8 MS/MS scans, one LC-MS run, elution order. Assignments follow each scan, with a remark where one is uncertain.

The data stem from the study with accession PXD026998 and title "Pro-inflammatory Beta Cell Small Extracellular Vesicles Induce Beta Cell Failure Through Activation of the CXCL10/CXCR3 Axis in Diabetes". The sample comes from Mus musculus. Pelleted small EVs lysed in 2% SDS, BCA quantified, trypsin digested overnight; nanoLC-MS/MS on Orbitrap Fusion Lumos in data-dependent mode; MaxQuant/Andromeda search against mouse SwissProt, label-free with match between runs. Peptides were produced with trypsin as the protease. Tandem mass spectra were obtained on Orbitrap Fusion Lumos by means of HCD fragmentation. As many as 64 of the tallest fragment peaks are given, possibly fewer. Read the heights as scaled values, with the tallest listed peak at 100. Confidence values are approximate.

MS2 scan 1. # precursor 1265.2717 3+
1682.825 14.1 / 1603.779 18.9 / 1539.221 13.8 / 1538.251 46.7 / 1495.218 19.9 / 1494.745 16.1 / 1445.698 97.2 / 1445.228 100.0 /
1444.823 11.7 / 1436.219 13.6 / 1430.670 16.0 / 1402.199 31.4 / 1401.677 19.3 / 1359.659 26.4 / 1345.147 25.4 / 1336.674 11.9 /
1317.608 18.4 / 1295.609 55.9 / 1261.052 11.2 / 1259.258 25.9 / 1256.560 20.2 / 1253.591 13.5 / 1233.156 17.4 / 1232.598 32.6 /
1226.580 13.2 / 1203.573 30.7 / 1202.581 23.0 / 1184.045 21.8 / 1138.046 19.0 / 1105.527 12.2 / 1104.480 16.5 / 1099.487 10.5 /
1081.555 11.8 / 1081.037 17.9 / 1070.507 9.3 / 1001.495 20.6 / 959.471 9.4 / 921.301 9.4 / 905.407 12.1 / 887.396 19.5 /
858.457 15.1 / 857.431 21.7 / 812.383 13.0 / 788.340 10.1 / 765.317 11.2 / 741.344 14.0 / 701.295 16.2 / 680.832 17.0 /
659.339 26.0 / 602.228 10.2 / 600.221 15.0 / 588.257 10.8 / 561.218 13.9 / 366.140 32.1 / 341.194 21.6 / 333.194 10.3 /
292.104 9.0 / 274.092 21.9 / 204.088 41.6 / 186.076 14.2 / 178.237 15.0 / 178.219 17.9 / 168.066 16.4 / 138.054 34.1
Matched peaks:
- 341.194: y_3
- 588.257: b_7
- 701.295: b_8-H2O
- 788.340: b_9-H2O
- 887.396: b_10-H2O
- 905.407: b_10
- 1081.037: y_19++
- 1105.527: b_12
- 1138.046: y_20++
- 1202.581: y_21++
- 1259.258: prec-H2O+++
- 1295.609: y_23++
- 1345.147: y_24++
- 1401.677: y_25++
- 1436.219: y_26-H2O++
- 1494.745: y_27++
- 1538.251: y_28++
- 1603.779: y_29++
- 1682.825: y_31++
Putative peptide: VSN(+0.98)GAGTMSVSLVADENPFAQGALRSEDC(+57.02)FILDHGK (likely, 80%)
Measured neutral mass: 3792.793 Da

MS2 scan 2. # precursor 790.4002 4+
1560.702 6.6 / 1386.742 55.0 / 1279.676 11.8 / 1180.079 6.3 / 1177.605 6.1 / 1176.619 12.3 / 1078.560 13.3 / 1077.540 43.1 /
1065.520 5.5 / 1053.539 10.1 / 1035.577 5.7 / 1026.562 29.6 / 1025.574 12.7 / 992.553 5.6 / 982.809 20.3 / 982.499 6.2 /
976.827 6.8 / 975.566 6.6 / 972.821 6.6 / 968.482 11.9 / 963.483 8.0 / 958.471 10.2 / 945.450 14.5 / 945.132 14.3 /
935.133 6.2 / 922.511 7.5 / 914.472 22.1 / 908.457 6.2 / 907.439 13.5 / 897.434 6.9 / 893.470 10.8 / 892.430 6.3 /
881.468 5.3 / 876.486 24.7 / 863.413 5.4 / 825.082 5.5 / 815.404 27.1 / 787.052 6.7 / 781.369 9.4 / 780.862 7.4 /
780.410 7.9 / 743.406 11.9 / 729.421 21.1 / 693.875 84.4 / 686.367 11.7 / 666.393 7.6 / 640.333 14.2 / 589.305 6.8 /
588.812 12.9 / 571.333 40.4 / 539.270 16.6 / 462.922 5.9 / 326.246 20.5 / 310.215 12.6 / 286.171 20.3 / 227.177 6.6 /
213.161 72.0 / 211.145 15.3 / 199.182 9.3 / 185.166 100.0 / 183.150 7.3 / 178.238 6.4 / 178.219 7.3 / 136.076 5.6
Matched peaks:
- 136.076: Imm-Y
- 183.150: internal PL-CO
- 185.166: a_2
- 199.182: internal LL-CO
- 211.145: internal PL
- 213.161: b_2
- 227.177: internal LL
- 286.171: y_5++
- 310.215: internal LVP
- 326.246: b_3
- 462.922: y_12+++
- 539.270: y_9++
- 571.333: y_5
- 588.812: y_10++
- 686.367: y_6
- 693.875: y_12++
- 743.406: y_13++
- 780.862: b_13++
- 781.369: b_13++ isotope
- 815.404: y_7
- 897.434: y_8-NH3
- 907.439: y_23+++
- 914.472: y_8
- 945.132: y_24+++
- 982.809: y_25+++
- 1026.562: y_18++
- 1053.539: prec+++
- 1077.540: y_9
- 1176.619: y_10
- 1386.742: y_12
- 1560.702: b_13
Putative peptide: IVLLDESFHPLNELVPLVYVEDPKGNR with an iron(III) ion in place of three protons (+52.911 Da) (unlocalised) (probable, 90%)
Protein: Alpha-2-macroglobulin (A2M, Q7SIH1); Protein positions: 148-174; Species: Bos taurus; Measured neutral mass: 3157.572 Da

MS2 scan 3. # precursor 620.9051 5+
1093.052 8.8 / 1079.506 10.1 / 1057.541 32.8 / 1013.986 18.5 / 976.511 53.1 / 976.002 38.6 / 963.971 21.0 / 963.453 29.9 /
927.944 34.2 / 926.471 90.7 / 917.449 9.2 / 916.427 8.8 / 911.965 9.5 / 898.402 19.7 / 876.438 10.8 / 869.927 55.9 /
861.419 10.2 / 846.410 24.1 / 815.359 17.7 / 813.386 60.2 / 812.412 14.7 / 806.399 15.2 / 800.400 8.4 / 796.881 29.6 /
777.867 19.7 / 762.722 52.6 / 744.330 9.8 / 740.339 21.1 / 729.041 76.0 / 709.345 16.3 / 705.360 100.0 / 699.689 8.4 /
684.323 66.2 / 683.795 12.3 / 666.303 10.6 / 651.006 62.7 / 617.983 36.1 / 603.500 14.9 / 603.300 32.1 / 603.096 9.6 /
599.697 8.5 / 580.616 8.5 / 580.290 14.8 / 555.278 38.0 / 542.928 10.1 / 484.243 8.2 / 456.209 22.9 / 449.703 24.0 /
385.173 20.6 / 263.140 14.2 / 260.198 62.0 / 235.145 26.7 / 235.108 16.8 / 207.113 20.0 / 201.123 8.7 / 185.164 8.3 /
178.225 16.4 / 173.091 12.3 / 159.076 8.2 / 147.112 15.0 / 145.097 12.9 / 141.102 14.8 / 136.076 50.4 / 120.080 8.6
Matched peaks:
- 136.076: Imm-Y
- 141.102: a_2
- 145.097: internal TA-CO
- 147.112: y_1
- 159.076: internal SA
- 173.091: internal TA
- 201.123: internal VT
- 207.113: internal AY-CO
- 235.108: internal AY
- 235.145: internal YV-CO
- 260.198: y_2
- 263.140: internal YV
- 385.173: internal PSAE
- 456.209: b_5
- 484.243: internal PSAEV
- 555.278: b_6
- 580.290: y_16+++
- 617.983: y_17+++
- 651.006: y_18+++
- 666.303: b_7-H2O
- 684.323: b_7
- 705.360: y_19+++
- 709.345: y_13++
- 729.041: y_20+++
- 762.722: y_21+++
- 777.867: y_14++
- 806.399: y_22+++
- 813.386: y_15++
- 815.359: b_8
- 861.419: y_16-NH3++
- 869.927: y_16++
- 898.402: b_9-H2O
- 926.471: y_17++
- 976.002: y_18++
- 976.511: y_18++ isotope
- 1057.541: y_19++
- 1093.052: y_20++
Putative peptide: APSAEVEMTAYVILAHVTAQPAPNPEDLK and a calcium ion in place of two protons (+37.947 Da), position not fixed by the fragments (probable, 90%)
Protein: Alpha-2-macroglobulin (A2M, Q7SIH1); Protein positions: 1238-1266; Species: Bos taurus; Measured neutral mass: 3099.489 Da

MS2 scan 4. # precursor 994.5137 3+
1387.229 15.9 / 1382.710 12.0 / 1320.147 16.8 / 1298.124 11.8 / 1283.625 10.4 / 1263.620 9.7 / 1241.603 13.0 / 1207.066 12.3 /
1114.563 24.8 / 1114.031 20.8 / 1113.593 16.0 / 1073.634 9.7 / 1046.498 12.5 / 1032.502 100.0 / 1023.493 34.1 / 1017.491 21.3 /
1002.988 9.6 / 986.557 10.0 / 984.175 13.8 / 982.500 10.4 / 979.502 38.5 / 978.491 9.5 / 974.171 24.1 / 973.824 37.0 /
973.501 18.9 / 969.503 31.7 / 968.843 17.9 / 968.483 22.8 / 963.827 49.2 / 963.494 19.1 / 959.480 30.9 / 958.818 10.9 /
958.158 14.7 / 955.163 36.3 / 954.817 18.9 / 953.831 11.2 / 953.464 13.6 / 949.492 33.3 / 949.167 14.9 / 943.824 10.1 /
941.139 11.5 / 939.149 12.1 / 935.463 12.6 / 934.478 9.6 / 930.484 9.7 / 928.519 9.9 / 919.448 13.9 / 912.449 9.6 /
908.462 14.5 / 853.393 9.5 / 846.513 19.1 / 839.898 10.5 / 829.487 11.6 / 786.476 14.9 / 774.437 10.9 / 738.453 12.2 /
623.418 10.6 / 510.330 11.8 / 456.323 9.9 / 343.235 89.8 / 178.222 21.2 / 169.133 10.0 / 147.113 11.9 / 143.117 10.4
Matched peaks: -
Putative peptide: not identified
Measured neutral mass: 2980.519 Da

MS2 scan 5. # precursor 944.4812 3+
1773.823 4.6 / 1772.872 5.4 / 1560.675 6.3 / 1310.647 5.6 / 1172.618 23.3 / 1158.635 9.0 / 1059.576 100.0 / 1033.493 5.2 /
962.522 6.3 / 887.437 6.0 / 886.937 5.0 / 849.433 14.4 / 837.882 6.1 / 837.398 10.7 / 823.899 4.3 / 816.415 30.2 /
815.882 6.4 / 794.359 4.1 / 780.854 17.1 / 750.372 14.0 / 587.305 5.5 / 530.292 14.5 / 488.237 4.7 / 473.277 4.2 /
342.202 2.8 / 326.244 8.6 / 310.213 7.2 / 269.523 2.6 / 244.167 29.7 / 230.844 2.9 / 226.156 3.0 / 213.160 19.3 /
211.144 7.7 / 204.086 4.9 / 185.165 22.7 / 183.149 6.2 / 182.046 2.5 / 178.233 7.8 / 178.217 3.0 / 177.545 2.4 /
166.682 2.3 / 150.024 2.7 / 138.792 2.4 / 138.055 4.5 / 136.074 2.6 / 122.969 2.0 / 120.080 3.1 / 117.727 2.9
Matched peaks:
- 120.080: Imm-F
- 136.074: Imm-Y
- 183.149: internal PL-CO
- 185.165: a_2
- 211.144: internal PL
- 213.160: b_2
- 226.156: y_2-H2O
- 244.167: y_2
- 310.213: internal LVP
- 326.244: b_3
- 342.202: internal LLD
- 473.277: internal PLVY
- 488.237: y_4
- 530.292: y_9++
- 587.305: y_5
- 750.372: y_6
- 780.854: b_13++
- 837.398: b_14++
- 849.433: y_7
- 886.937: b_15++
- 887.437: b_15++ isotope
- 962.522: y_8
- 1059.576: y_9
- 1158.635: y_10
- 1560.675: b_13
- 1772.872: b_15
Putative peptide: IVLLDESFHPLNELVPLVYVEDPK, carrying an iron(III) ion in place of three protons (+52.911 Da) at an undetermined site (possible, 40%)
Measured neutral mass: 2830.422 Da

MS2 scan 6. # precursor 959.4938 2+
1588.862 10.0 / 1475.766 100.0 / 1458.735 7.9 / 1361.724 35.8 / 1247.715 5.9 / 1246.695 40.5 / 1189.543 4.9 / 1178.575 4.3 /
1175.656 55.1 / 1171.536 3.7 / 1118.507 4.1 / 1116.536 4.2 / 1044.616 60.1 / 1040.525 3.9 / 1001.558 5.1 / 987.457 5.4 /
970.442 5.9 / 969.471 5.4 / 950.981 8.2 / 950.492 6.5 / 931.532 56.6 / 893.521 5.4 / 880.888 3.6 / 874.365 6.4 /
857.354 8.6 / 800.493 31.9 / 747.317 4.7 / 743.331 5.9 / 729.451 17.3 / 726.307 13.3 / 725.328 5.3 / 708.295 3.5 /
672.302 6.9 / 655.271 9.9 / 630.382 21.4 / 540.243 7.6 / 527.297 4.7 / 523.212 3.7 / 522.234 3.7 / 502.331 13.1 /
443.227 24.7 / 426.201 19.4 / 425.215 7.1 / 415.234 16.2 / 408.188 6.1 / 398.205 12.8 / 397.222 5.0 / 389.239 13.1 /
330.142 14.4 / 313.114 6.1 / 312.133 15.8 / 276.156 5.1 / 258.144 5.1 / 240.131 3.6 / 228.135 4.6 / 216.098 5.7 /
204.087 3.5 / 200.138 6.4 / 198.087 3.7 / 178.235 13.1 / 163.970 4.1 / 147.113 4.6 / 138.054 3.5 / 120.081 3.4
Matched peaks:
- 147.113: y_1
- 198.087: b_3-H2O
- 200.138: internal NI-CO
- 216.098: b_3
- 228.135: internal NI
- 258.144: y_2-H2O
- 276.156: y_2
- 312.133: b_4-H2O
- 313.114: b_4-NH3
- 330.142: b_4
- 389.239: y_3
- 415.234: a_5
- 425.215: b_5-H2O
- 426.201: b_5-NH3
- 443.227: b_5
- 502.331: y_4
- 540.243: b_6-NH3
- 630.382: y_5
- 655.271: b_7-NH3
- 672.302: b_7
- 725.328: b_8-H2O
- 726.307: b_8-NH3
- 729.451: y_6
- 743.331: b_8
- 800.493: y_7
- 857.354: b_9-NH3
- 874.365: b_9
- 931.532: y_8
- 950.492: prec-H2O++
- 950.981: prec-NH3++
- 970.442: b_10-NH3
- 987.457: b_10
- 1044.616: y_9
- 1118.507: b_11
- 1171.536: b_12-H2O
- 1175.656: y_10
- 1189.543: b_12
- 1246.695: y_11
- 1361.724: y_12
- 1458.735: y_13-NH3
- 1475.766: y_13
- 1588.862: y_14
Putative peptide: GGTNINDAMLMAVQLLEK (confident, 99%)
Intensity explained: 86%; Protein: Inter-alpha-trypsin inhibitor heavy chain H4 (ITIH4, Q3T052); Protein positions: 349-366; Species: Bos taurus; Measured neutral mass: 1916.973 Da

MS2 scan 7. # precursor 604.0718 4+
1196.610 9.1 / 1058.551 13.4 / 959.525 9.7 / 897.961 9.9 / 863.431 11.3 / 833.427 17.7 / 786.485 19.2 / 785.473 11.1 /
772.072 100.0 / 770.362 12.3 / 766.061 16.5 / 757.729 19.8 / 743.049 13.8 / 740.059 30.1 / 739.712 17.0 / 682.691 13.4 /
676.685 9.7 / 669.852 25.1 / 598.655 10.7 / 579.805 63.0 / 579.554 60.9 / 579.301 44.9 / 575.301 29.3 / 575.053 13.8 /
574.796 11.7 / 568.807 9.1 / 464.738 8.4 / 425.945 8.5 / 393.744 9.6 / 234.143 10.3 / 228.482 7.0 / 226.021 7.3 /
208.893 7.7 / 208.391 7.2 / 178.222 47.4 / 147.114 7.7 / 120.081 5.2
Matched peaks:
- 147.114: y_1
- 234.143: y_2
- 464.738: y_8++
- 579.301: y_21++++
- 579.554: y_21++++ isotope
- 579.805: y_21++++ 2nd isotope
- 669.852: y_12++
- 739.712: y_20+++
- 772.072: y_21+++
- 833.427: y_15++
- 863.431: b_8
- 897.961: y_16++
- 1058.551: y_19++
Putative peptide: VPTAHLEDVLPLAEDITTILSK with a calcium ion in place of two protons (+37.947 Da) (unlocalised) (possible, 40%)
Measured neutral mass: 2412.258 Da

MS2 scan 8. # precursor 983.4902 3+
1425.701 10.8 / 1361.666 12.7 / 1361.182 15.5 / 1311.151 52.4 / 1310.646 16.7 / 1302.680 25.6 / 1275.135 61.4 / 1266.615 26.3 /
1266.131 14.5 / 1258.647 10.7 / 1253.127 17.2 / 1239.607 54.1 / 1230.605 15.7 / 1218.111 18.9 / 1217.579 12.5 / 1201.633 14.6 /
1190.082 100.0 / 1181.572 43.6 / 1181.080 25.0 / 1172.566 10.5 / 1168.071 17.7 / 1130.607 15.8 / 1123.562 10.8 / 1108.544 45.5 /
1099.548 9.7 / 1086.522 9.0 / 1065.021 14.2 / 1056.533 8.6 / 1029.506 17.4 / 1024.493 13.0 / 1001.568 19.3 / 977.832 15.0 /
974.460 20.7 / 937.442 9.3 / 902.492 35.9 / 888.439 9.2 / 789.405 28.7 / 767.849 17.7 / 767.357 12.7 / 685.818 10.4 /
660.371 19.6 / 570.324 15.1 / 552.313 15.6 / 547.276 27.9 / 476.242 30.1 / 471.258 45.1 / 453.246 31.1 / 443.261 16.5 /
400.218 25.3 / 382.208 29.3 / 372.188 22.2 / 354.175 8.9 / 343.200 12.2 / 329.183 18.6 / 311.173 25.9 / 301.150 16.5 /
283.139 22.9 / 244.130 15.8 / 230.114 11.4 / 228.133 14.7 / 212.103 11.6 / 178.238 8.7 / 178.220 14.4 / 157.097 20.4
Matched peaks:
- 157.097: b_2
- 228.133: b_3
- 230.114: y_5-NH3++
- 244.130: internal ATA
- 301.150: internal GATA
- 311.173: b_4-H2O
- 329.183: b_4
- 343.200: internal TAAV
- 382.208: b_5-H2O
- 400.218: b_5
- 443.261: a_6
- 453.246: b_6-H2O
- 471.258: b_6
- 476.242: y_5
- 547.276: y_6
- 552.313: b_7-H2O
- 570.324: b_7
- 660.371: y_7
- 789.405: y_8
- 902.492: y_9
- 937.442: y_17++
- 1001.568: y_10
- 1029.506: y_19++
- 1065.021: y_20++
- 1099.548: y_21-H2O++
- 1108.544: y_21++
- 1130.607: y_11
- 1181.080: y_22-H2O++
- 1181.572: y_22-NH3++
- 1190.082: y_22++
- 1201.633: y_12
- 1230.605: y_23-H2O++
- 1239.607: y_23++
- 1266.131: y_24-H2O++
- 1266.615: y_24-NH3++
- 1275.135: y_24++
- 1302.680: y_13
- 1310.646: y_25++
- 1361.182: y_26++
Putative peptide: VGATAAVYSAAILEYLTAEVLELAGNASK with an iron(III) ion in place of three protons (+52.911 Da) (unlocalised) (probable, 90%)
Measured neutral mass: 2947.449 Da